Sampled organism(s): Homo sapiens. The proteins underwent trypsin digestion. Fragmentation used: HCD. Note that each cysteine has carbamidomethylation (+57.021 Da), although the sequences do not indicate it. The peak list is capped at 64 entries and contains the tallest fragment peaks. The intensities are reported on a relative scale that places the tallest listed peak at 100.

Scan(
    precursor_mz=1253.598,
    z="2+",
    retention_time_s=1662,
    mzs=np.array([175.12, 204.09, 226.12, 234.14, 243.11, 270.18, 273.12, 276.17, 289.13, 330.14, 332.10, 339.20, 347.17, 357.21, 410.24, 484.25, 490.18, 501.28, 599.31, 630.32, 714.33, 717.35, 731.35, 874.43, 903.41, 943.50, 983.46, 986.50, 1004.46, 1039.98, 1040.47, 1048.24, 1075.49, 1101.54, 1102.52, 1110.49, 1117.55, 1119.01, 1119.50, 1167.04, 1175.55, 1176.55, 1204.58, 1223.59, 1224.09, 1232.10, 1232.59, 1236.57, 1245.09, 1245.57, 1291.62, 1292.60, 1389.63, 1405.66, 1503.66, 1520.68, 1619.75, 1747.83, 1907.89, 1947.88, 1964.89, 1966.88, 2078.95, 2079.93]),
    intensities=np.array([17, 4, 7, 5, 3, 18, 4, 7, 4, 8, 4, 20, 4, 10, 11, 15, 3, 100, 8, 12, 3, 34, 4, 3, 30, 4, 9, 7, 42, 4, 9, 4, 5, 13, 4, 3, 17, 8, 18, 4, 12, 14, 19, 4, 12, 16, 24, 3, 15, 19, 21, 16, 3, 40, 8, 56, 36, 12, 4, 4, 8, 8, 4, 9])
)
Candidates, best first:
1. (+43.01)-IISANGCKVDNSSLTGESEPQTR: 0.99
PTMs: carbamylation on the N-terminus
Molecular formula: C100H168N32O41S
Protein's organism: Homo sapiens
Stretches of unproven order: G16-E17, P20-Q21
Peak identities:
| m/z | ion |
|---|---|
| 175.12 | y1 |
| 276.17 | y2 |
| 501.28 | y4 |
| 630.32 | y5 |
| 717.35 | y6 |
| 903.41 | y8 |
| 1004.46 | y9 |
| 1117.55 | y10 |
| 1204.58 | y11 |
| 1291.62 | y12 |
| 1405.66 | y13 |
| 1520.68 | y14 |
| 1619.75 | y15 |
| 1747.83 | y16 |
| 874.43 | y16^2 |
| 1907.89 | y17 |
| 1964.89 | y18 |
| 2078.95 | y19 |
| 1039.98 | y19^2 |
| 1075.49 | y20^2 |
| 1119.01 | y21^2 |
| 1175.55 | y22^2 |
| 270.18 | b2 |
| 357.21 | b3 |
| 599.31 | b6 |
| 986.50 | b9 |
| 1101.54 | b10 |
| 1389.63 | b13 |
| 484.25 | y4-17 |
| 1503.66 | y14-17 |
| 1947.88 | y18-17 |
| 1110.49 | y21-17^2 |
| 1167.04 | y22-17^2 |
| 339.20 | b3-18 |
| 410.24 | b4-18 |
| 1245.09 | precursor-17^2 |
| 226.12 | int PQ |
| 243.11 | int ANG |
| 273.12 | int SAN |
| 289.13 | int CK |
| 330.14 | int SANG |
| 332.10 | int NGC |
| 1119.50 | y21^2 M+1 |